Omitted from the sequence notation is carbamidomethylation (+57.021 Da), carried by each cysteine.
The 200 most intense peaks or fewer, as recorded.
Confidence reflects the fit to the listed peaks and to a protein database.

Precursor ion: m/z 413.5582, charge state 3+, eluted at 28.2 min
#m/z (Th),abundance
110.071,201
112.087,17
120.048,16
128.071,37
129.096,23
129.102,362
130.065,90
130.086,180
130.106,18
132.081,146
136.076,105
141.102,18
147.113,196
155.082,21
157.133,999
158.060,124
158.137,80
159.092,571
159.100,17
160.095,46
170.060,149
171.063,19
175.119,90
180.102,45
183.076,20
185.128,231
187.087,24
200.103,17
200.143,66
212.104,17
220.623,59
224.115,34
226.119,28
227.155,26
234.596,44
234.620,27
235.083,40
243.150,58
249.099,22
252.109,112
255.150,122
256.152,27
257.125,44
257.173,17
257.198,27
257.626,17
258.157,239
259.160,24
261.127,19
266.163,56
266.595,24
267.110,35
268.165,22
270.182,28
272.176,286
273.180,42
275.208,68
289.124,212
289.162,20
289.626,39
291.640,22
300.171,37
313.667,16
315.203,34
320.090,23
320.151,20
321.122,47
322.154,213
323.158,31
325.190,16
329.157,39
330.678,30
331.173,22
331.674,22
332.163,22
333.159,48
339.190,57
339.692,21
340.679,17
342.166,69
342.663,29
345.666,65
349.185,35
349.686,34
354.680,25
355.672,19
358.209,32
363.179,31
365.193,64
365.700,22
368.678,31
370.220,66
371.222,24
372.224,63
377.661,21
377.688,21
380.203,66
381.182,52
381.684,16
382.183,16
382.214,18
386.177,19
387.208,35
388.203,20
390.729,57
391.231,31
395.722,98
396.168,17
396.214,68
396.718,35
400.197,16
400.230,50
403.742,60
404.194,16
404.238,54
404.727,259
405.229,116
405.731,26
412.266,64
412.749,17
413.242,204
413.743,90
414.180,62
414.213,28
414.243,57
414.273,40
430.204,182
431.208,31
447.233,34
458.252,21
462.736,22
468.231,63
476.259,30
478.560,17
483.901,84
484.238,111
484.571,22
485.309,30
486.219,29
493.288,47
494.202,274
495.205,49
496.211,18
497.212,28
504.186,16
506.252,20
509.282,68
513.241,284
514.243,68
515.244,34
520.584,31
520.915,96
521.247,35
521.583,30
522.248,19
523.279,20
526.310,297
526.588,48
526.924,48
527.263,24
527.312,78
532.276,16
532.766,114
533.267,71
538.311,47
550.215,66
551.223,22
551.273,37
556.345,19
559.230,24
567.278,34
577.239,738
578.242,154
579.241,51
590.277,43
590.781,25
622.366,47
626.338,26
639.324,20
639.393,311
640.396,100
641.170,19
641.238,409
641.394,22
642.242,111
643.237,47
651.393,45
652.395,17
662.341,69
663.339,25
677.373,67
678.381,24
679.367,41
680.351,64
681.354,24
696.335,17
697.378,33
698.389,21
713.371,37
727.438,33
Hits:
* RSSHNTAIGPAK (75%)
Labelled peaks: 147.113 [y1] | 315.203 [y3] | 372.224 [y4] | 485.309 [y5] | 556.345 [y6] | 331.173 [b3] | 468.231 [b4] | 234.620 [b4 2+] | 291.640 [b5 2+] | 342.166 [b6 2+] | 462.736 [b9 2+] | 129.102 [y1-H2O] | 130.086 [y1-NH3] | 333.159 [b6-H2O 2+] | 368.678 [b7-H2O 2+] | 110.071 [imm(H)] | 112.087 [imm(R-NH3)] | 130.106 [y1-H2O isotope]

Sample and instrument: Protease for the digest: trypsin. Measured on Orbitrap Exploris 480 (HCD).